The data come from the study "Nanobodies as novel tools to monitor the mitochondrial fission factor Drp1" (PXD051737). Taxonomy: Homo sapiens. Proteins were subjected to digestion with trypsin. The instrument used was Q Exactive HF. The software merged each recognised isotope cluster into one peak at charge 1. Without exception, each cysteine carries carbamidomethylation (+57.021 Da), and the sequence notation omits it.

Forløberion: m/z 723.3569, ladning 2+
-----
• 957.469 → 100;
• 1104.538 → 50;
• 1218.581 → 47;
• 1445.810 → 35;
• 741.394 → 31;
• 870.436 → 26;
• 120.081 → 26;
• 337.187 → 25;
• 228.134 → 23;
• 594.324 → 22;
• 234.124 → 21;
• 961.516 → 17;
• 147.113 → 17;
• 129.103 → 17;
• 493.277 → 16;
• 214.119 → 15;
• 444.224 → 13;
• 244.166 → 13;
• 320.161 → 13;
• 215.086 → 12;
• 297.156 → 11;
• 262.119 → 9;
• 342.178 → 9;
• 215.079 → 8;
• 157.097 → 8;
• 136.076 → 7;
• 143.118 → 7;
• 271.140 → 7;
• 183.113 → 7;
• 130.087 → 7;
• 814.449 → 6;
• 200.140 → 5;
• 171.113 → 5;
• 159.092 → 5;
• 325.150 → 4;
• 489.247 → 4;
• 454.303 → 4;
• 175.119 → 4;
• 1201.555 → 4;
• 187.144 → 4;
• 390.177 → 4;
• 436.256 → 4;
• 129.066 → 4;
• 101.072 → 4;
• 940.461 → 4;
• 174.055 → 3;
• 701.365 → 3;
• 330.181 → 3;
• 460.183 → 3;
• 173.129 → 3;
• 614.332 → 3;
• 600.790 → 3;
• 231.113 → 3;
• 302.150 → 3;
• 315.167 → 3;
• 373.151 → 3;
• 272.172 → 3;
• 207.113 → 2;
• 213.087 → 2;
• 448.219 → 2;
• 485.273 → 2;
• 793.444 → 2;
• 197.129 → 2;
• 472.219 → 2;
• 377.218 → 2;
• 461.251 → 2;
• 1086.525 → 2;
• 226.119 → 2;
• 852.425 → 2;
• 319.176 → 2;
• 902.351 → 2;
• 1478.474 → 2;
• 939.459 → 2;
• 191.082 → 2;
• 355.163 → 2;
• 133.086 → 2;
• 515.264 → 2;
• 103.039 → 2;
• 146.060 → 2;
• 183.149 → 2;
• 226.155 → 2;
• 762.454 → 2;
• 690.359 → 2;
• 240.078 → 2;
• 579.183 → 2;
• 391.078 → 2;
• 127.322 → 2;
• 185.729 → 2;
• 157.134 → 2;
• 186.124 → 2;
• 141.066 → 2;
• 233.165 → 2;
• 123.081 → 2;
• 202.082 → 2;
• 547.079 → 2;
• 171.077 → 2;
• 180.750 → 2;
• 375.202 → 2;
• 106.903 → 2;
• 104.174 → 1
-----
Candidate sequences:
1. AGVNFSEFTGVW(+3.99)K: 90%
Calculated mass: 1444.6987 Da; Intensity explained: 68%; Backbone bonds with an ion: 11 of 12; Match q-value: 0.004; From protein: Programmed cell death protein 6 (PDCD6, O75340); Residues: 78-90; Organism: Homo sapiens; Measured neutral mass: 1444.699 Da; Residues whose order the peaks leave open: A1-G2
What each peak is: {"a2": 101.072, "F immonium": 120.081, "b2": 129.066, "y1-H2O": 129.103, "y1-NH3": 130.087, "y1": 147.113, "int(GV)": 157.097, "W immonium": 159.092, "int(VN-CO)": 186.124, "a3": 200.140, "int(VN)": 214.119, "b3": 228.134, "int(NF-CO)": 234.124, "int(NF)": 262.119, "int(GVN)": 271.140, "y2-H2O": 319.176, "y2-NH3": 320.161, "b4-NH3": 325.150, "y2": 337.187, "b4": 342.178, "y3": 436.256, "int(VNFS)": 448.219, "a5": 461.251, "b5-NH3": 472.219, "b5": 489.247, "y4": 493.277, "y5": 594.324, "y10-H2O(2+)": 600.790, "y6": 741.394, "y7-H2O": 852.425, "y7": 870.436, "y8-H2O": 939.459, "y8": 957.469, "y9-H2O": 1086.525, "y9": 1104.538, "y10-NH3": 1201.555, "y10": 1218.581}